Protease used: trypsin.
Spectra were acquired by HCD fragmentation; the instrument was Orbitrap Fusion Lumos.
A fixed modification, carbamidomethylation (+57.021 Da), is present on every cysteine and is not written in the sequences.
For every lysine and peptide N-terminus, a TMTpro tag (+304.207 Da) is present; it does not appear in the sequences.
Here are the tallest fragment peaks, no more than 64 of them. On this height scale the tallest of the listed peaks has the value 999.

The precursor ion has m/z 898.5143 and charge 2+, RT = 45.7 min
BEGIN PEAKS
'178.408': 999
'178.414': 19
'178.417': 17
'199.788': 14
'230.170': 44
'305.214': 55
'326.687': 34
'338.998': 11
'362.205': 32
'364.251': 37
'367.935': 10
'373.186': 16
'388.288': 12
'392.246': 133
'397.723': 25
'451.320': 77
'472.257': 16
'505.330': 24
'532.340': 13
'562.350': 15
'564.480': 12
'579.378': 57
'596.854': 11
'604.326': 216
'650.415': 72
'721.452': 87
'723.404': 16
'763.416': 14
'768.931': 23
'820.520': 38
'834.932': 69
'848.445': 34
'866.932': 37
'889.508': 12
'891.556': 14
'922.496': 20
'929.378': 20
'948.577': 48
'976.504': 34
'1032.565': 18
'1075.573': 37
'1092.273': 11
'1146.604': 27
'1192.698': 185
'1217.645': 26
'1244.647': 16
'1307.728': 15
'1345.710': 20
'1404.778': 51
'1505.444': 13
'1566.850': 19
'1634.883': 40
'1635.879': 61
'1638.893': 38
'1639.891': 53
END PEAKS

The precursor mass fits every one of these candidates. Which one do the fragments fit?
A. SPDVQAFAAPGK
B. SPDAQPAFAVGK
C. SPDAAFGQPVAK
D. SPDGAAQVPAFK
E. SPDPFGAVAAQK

(E)
The matched b and y ions number 8 for A, 8 for B, 8 for C, 8 for D and 19 for E.

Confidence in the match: very high
Matched peaks:
mz,ion
305.21,whole tag
364.25,a1
373.19,PFGA internal
392.25,b1
451.32,y1
472.26,PFGAV internal
562.35,y2-NH3
579.38,y2
596.85,y9^2
604.33,b3
650.42,y3
721.45,y4
820.52,y5
848.45,b5
889.51,precursor-H2O^2
891.56,y6
948.58,y7
976.50,b7
1075.57,b8
1146.60,b9
1192.70,y9
1217.65,b10
1307.73,y10
1345.71,b11
1404.78,y11